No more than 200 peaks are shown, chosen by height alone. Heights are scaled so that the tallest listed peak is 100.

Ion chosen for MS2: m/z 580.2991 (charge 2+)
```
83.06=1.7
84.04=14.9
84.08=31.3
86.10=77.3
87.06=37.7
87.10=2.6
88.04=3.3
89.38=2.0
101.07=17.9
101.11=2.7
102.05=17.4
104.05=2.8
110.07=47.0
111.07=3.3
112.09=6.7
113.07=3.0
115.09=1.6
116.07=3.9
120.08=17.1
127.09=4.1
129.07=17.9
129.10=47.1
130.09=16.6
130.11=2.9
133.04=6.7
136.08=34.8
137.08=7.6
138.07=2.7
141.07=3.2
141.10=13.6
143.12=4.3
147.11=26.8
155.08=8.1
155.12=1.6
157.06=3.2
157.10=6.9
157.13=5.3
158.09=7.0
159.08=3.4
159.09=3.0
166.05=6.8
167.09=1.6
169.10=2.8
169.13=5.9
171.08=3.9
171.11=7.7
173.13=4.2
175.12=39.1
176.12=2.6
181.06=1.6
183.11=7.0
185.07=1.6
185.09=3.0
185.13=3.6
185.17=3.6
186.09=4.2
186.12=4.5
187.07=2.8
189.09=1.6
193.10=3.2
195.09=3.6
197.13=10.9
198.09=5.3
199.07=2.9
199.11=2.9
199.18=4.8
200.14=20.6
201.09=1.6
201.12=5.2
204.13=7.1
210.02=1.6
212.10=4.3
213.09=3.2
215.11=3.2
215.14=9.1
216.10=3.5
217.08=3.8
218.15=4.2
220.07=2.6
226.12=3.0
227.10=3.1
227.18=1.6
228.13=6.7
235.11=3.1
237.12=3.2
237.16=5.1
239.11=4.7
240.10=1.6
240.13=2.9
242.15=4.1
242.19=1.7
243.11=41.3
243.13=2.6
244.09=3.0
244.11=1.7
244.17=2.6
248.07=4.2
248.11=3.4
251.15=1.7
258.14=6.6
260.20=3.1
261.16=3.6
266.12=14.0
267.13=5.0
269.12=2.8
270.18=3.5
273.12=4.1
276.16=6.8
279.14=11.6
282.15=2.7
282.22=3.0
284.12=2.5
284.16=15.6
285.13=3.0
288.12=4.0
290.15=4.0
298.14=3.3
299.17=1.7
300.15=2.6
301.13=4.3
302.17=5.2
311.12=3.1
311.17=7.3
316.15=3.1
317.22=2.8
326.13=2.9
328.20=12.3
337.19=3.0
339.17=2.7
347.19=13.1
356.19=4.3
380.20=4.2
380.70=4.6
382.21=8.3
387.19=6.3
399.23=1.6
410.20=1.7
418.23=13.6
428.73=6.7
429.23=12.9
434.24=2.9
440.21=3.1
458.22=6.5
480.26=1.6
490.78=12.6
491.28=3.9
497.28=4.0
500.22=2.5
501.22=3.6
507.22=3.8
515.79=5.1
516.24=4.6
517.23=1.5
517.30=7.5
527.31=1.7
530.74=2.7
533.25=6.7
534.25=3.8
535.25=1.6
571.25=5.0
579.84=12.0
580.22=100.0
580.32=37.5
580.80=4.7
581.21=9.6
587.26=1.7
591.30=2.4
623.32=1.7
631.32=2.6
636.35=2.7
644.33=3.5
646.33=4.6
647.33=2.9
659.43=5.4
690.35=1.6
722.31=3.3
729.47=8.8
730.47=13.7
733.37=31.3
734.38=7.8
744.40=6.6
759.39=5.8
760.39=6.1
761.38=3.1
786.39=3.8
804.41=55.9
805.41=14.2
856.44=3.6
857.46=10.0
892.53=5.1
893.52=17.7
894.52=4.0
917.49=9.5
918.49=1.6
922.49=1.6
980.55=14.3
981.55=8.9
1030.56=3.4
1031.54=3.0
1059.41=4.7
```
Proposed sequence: GANIASEVAAEK
Confidence: firm
Share of listed intensity explained: 36% | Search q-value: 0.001 | Protein match: Glycerol-3-phosphate dehydrogenase 1-like protein (Gpd1l, Q3ULJ0) | Taxon: Mus musculus
Peak identities:
ion	m/z
Imm-E-H2O	84.04
Imm-K-NH3	84.08
Imm-L/I	86.10
Imm-N	87.06
Imm-L/I M+1	87.10
a2	101.07
Imm-K	101.11
Imm-E	102.05
b2	129.07
y1-H2O	129.10
y1-NH3	130.09
y1-H2O M+1	130.11
y1	147.11
a3	215.11
int(VAA)	242.15
b3	243.11
b3 M+1	244.11
y2-H2O	258.14
y2	276.16
int(EVA-H2O)	282.15
int(ASE)	288.12
int(SEV-H2O)	298.14
int(ANI)	299.17
int(EVA)	300.15
int(SEV)	316.15
a4	328.20
b4-NH3	339.17
y3	347.19
b4	356.19
int(ASEV)	387.19
b5-NH3	410.20
y4	418.23
y5	517.30
y7	733.37
y7 M+1	734.38
y8	804.41
y8 M+1	805.41
y9	917.49
y10	1031.54

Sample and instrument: Origin (species): Mus musculus. The sample: genotype: wild type. Proteolytic enzyme: trypsin. MS instrument: Q Exactive Plus | fragmentation: HCD.